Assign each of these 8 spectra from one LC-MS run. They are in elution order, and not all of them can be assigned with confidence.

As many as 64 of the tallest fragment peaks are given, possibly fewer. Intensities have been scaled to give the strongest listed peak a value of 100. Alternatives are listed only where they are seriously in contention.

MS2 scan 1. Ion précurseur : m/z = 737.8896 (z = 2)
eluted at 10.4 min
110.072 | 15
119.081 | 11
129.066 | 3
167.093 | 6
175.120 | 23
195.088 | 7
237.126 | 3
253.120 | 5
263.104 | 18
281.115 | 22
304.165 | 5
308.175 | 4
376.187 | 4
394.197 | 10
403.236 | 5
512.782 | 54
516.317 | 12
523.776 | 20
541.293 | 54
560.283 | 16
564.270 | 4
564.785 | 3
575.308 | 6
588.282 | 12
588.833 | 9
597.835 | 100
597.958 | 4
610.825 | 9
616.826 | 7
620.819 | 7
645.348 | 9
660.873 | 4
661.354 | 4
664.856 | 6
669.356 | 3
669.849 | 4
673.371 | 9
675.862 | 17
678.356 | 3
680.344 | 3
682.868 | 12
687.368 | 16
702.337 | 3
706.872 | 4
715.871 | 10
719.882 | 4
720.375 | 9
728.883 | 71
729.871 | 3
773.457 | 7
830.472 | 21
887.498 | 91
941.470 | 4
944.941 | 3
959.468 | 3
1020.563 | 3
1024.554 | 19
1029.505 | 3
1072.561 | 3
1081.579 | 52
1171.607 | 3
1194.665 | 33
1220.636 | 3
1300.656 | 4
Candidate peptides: unidentified

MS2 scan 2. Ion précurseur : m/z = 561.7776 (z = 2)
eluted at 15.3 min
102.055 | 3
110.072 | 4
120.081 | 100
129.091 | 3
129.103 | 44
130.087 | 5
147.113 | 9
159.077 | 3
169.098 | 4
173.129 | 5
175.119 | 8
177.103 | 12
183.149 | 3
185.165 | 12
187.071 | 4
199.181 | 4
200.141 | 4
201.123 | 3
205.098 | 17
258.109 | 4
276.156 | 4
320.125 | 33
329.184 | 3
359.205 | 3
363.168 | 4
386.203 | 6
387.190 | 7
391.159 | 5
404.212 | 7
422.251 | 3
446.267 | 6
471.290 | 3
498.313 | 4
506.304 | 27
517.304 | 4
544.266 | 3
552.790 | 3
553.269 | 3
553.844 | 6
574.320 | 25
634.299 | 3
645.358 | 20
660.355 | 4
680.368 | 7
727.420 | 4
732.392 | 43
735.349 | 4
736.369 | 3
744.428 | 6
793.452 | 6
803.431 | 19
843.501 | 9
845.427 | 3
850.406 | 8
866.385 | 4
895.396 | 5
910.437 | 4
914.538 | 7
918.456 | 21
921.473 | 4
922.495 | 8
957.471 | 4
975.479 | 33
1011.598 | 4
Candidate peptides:
* FGDASAGLQQ(deam)K, probability 98%
Precursor mass error: +4.8 ppm
Order not shown by the fragments: none
Peaks accounted for:
120.081 imm. F
129.103 y1-H2O
130.087 y1-NH3
147.113 y1
159.077 internal AS
177.103 a2
187.071 internal DA
205.098 b2
258.109 internal QQ(deam)
276.156 y2
320.125 b3
329.184 internal SAGL
363.168 a4
386.203 y3-H2O
387.190 y3-NH3
391.159 b4
404.212 y3
517.304 y4
553.269 parent-NH3²⁺
574.320 y5
645.358 y6
732.392 y7
803.431 y8
918.456 y9
957.471 y10-H2O
975.479 y10

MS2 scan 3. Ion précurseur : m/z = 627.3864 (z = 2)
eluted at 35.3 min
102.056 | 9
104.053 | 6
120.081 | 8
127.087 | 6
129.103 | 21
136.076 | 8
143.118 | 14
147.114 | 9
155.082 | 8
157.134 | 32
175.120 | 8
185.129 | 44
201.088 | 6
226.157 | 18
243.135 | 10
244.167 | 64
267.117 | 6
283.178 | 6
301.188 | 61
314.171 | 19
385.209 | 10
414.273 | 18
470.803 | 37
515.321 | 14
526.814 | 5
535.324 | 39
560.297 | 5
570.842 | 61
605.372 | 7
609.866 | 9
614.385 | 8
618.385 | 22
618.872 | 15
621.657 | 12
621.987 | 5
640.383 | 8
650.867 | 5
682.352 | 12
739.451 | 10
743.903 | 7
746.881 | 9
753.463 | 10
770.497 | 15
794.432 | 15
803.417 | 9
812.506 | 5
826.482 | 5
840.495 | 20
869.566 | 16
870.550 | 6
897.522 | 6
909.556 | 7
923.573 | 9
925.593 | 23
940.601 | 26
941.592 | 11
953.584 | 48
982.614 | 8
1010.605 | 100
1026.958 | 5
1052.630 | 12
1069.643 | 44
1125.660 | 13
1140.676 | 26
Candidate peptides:
* LAEAVRVTLGPK, probability 99%
Precursor mass error: +6.3 ppm
Cleavage: one end was not made by the enzyme
Order not shown by the fragments: none
Peaks accounted for:
102.056 imm. E
127.087 internal GP-CO
129.103 y1-H2O
147.114 y1
155.082 internal GP
157.134 a2
185.129 b2
201.088 internal AE
226.157 y2-H2O
244.167 y2
283.178 y3-H2O
301.188 y3
314.171 b3
385.209 b4
414.273 y4
470.803 y9²⁺
515.321 y5
526.814 y10-NH3²⁺
535.324 y10²⁺
570.842 y11²⁺
614.385 y6
618.385 parent-H2O²⁺
618.872 parent-NH3²⁺
640.383 b6
739.451 b7
753.463 y7-NH3
770.497 y7
812.506 a8
840.495 b8
869.566 y8
923.573 y9-NH3
925.593 a9
940.601 y9
953.584 b9
982.614 a10
1010.605 b10
1069.643 y10
1140.676 y11

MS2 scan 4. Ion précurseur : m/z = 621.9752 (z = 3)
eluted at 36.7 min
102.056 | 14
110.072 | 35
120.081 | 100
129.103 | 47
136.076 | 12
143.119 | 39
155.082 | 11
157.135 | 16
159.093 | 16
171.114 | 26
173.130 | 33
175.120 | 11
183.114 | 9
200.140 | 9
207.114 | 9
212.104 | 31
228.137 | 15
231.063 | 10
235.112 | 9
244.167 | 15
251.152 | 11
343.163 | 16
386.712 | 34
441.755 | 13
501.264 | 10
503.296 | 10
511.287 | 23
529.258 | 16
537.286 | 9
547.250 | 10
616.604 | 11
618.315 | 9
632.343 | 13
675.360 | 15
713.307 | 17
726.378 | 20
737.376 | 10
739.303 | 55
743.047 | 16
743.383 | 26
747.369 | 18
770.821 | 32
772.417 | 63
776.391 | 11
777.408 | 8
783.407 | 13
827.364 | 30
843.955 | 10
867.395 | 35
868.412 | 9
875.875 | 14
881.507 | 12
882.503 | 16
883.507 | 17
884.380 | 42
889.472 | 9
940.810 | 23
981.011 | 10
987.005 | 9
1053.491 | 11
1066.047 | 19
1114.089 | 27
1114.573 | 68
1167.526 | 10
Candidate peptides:
* FSIQEEGPGFPFFHPK, probability 65%
Peaks accounted for:
102.056 imm. E
110.072 imm. H
120.081 imm. F
129.103 y1-H2O
207.114 a2
212.104 internal GPG
235.112 b2
244.167 y2
386.712 y6²⁺
529.258 internal PFFH
537.286 y9²⁺
675.360 y5
772.417 y6

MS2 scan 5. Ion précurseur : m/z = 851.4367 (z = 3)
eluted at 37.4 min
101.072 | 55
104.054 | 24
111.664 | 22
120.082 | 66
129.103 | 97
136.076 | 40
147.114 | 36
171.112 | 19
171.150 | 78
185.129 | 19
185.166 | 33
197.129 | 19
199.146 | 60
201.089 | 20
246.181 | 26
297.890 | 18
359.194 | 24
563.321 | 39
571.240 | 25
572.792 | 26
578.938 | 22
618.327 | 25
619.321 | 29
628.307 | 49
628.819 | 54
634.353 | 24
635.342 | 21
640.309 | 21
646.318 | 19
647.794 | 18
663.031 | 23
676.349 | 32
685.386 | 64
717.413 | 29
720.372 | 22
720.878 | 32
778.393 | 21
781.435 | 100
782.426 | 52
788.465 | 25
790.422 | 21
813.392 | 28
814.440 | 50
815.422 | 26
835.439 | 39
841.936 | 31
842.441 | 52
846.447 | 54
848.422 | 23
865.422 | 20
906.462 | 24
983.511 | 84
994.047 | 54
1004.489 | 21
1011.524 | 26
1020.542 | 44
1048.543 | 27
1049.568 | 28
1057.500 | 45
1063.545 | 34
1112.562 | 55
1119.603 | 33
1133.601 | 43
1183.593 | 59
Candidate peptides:
* VVTEKQPSEEQLAEMAFAM(ox)AVVK picked at isotope +1, probability 99%
Order not shown by the fragments: T3-Q6, S8-Q11, M15-A16, M19-V21
Peaks accounted for:
101.072 imm. Q
104.054 imm. M
120.082 imm. F
129.103 y1-H2O
147.114 y1
171.150 a2
199.146 b2
246.181 y2
359.194 internal TEK
563.321 y5
628.307 b11²⁺
634.353 y6
676.349 b12-NH3²⁺
685.386 b6
720.372 b13²⁺
720.878 b13²⁺ iso1
781.435 y7
782.426 b7
788.465 y8-CH4SO
835.439 y8-NH3
983.511 y9
1048.543 y10-CH4SO
1112.562 y10
1183.593 y11

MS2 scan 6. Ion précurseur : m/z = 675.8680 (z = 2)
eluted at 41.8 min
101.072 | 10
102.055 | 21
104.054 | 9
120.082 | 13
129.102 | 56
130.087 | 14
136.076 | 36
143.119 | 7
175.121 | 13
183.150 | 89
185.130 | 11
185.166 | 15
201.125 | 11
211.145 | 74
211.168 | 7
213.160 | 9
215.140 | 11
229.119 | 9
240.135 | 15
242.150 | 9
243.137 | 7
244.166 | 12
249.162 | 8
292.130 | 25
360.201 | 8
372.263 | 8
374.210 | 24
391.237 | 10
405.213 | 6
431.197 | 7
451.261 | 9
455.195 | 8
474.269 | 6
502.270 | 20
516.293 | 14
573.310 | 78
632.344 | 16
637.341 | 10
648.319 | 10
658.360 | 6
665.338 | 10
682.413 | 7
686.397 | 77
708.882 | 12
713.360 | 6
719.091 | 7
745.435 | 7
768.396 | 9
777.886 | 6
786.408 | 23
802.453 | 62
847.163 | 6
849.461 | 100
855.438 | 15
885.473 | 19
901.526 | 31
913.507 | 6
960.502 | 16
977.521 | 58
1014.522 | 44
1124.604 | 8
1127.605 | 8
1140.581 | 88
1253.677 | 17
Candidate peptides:
* PLYQYLGGVNAR, probability 99%
Precursor mass error: +9.1 ppm
Cleavage: one end was not made by the enzyme
Order not shown by the fragments: G8-V9, N10-A11
Peaks accounted for:
101.072 imm. Q
136.076 imm. Y
175.121 y1
183.150 a2
211.145 b2
292.130 internal YQ
360.201 y3
374.210 b3
405.213 internal LYQ
455.195 internal YQY
502.270 b4
516.293 y5
573.310 y6
637.341 a5
665.338 b5
686.397 y7
849.461 y8
960.502 y9-NH3
977.521 y9
1140.581 y10
1253.677 y11

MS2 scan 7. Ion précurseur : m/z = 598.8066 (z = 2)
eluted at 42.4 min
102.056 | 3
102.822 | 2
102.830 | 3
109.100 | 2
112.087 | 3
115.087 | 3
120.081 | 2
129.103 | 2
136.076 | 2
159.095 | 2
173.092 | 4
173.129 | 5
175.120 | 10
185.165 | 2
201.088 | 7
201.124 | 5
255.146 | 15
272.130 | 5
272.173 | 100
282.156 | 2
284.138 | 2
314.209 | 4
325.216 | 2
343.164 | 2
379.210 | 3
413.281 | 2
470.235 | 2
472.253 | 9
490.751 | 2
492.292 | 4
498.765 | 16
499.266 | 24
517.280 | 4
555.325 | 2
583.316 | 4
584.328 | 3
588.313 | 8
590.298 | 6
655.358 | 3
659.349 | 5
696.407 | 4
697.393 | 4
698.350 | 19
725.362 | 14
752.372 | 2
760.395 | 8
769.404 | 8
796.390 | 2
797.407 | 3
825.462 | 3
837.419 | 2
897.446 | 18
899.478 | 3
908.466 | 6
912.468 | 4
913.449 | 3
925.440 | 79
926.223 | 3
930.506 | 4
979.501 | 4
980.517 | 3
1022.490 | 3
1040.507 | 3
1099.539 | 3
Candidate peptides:
* AEAARPEAEPR, probability 99%
Precursor mass error: +3.4 ppm
Cleavage: one end was not made by the enzyme
Order not shown by the fragments: A1-E2, P6-E7
Peaks accounted for:
102.056 imm. E
112.087 imm. R-NH3
173.092 a2
175.120 y1
201.088 b2
255.146 y2-NH3
272.173 y2
343.164 b4
472.253 y4
498.765 y9²⁺
499.266 b5
590.298 parent-NH3²⁺
698.350 y6
725.362 b7
796.390 b8
837.419 y7-NH3
897.446 a9
908.466 y8-NH3
925.440 b9
979.501 y9-NH3
1022.490 b10

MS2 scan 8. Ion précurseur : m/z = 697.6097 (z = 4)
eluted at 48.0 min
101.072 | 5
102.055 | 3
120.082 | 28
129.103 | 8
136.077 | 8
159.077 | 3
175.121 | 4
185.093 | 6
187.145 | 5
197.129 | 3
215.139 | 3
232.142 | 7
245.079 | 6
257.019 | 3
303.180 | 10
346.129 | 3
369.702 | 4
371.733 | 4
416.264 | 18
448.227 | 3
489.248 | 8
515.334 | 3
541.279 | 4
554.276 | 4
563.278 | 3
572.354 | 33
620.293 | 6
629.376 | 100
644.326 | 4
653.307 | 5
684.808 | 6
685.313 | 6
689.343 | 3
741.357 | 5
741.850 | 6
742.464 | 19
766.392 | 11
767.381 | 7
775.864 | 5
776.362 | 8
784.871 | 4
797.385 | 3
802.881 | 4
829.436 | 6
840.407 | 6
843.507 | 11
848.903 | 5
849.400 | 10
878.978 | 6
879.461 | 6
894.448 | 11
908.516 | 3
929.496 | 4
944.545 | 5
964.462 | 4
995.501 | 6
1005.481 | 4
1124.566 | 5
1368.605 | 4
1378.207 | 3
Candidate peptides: unknown

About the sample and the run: Biological source: Desulfofundulus sp. TPOSR. Sample details: strain: TPOSR (DSM 110707); genome: GCF_011393055.1; material: cells; treatment: lactate (20 mM) as electron donor; time: mid-exponential phase. The proteins had been digested by trypsin. The instrument was Orbitrap Exploris 480, and the fragmentation method was HCD.